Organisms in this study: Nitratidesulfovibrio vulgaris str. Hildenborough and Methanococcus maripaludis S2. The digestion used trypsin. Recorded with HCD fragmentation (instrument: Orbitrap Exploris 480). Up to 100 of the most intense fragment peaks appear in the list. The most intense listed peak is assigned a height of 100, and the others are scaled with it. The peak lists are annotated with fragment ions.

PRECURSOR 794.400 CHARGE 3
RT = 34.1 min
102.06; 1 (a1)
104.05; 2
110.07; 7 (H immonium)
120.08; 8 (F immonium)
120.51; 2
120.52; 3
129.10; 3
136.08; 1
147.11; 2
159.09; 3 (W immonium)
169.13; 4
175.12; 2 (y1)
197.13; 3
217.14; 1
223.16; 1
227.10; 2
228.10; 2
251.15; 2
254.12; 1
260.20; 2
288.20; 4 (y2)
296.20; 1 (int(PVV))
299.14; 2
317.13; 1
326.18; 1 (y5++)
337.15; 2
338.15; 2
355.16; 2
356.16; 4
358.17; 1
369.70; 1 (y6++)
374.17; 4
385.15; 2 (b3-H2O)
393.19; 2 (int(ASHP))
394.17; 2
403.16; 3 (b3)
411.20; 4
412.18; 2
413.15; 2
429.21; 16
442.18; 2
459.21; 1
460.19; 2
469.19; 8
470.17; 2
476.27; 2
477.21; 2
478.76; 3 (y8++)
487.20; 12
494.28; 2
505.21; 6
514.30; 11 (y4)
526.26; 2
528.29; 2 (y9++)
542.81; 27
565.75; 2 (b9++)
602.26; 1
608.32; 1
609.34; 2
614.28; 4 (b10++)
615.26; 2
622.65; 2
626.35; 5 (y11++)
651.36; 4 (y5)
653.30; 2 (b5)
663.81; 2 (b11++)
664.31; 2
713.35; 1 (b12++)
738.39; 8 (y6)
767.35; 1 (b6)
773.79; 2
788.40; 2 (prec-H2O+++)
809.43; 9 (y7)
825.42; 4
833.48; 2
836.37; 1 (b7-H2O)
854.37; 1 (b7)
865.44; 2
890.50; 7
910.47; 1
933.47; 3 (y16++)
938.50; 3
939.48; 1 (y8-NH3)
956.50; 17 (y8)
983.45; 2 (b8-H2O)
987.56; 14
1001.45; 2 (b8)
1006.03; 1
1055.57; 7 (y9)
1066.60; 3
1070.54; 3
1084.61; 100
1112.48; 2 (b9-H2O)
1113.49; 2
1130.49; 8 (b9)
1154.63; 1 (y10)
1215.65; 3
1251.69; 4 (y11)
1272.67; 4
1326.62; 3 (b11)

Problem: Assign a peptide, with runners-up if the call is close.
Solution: ESWLHNSFEPVVFASHPELR, secure
Further peaks fit a co-eluting peptide: AGSTGMPPGPFLSELK/2 at m/z 794.91, with y1 147.11, y2 260.20, b5 374.17, y4 476.27, b6 505.21, b7 602.26, y7 833.48, y8 890.50, y9 987.56, y10 1084.61, y11 1215.65, y12 1272.67